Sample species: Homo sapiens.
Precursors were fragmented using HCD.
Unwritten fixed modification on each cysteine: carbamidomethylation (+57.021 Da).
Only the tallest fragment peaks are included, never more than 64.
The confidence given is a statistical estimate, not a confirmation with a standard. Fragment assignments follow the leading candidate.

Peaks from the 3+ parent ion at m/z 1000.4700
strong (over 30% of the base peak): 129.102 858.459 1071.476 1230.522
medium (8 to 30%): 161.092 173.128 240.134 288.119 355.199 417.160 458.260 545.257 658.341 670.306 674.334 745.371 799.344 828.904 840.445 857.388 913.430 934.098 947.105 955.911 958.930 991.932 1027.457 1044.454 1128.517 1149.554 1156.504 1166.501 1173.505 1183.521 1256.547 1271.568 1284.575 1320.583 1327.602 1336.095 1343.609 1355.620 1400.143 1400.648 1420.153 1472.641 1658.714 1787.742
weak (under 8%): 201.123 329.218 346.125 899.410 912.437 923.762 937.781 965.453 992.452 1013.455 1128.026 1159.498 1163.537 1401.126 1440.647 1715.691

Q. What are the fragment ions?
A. y2 (161.092) | y10 (1044.454) | y11 (1173.505) | y12 (1230.522) | y13 (1343.609) | y14 (1472.641) | y16 (1658.714) | y17 (1787.742) | y20(2+) (1071.476) | y21(2+) (1128.026) | y22(2+) (1163.537) | y24(2+) (1271.568) | y25(2+) (1336.095) | y26(2+) (1400.143) | b2 (201.123) | b3 (329.218) | b4 (458.260) | b6 (674.334) | b7 (745.371) | b8 (858.459) | b15(2+) (828.904) | b21(2+) (1149.554) | b26(2+) (1420.153) | b8-H2O (840.445) | a2 (173.128) | internal-SEA (288.119) | internal-ESE (346.125) | internal-PEK (355.199) | internal-ESEA (417.160) | internal-PEKEGE (670.306) | y26(2+) isotope (1400.648)

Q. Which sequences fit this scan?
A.
  SLKESEALPEKEGEELGEGERPEEDAAA (confidence 99%)

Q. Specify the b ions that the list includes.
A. b2, b3, b4, b6, b7, b8, b15, b21 and b26.